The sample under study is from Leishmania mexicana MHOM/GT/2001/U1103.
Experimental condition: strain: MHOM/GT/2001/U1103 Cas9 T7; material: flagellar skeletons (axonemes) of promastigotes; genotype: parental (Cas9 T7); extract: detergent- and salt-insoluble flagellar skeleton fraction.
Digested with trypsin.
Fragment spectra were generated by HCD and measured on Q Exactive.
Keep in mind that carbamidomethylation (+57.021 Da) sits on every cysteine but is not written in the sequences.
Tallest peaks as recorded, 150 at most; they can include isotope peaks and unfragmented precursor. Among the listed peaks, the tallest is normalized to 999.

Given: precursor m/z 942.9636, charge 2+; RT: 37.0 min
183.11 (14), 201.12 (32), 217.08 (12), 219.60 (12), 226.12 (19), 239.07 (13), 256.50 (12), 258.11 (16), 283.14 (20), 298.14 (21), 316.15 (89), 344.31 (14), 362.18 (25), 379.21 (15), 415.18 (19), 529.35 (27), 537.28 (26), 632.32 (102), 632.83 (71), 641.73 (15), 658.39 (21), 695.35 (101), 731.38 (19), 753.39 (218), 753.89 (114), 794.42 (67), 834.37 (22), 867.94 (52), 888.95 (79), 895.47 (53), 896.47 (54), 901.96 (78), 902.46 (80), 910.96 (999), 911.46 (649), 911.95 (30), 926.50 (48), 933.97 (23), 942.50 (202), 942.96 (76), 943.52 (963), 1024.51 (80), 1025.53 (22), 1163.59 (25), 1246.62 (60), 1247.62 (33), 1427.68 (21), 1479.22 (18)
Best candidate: LSDLEM[Oxidation]RETVGTGTFGR - 0.99
Modified residues: oxidation on M6 | Formula: C78H129N23O29S | Calculated mass: 1883.9047 Da | Bonds covered: 8 of 16 | Species: Leishmania mexicana | Residues the ladder does not order: L1-S2, L4-R7, G11-T12, G13-T14, F15-R17
Identified fragments:
y(3)+: 379.21
y(5)+: 537.28
y(7)+: 695.35
y(8)+: 794.42
y(9)+: 895.47
y(10)+: 1024.51
b(2)+: 201.12
b(3)+: 316.15
y(3)-NH3+: 362.18
y(11)-NH3+: 1163.59
b(2)-H2O+: 183.11
b(3)-H2O+: 298.14
precursor-CH4SO++: 910.96
precursor++: 942.96
y(9)+ iso1: 896.47
precursor-CH4SO++ iso1: 911.46
precursor-CH4SO++ iso2: 911.95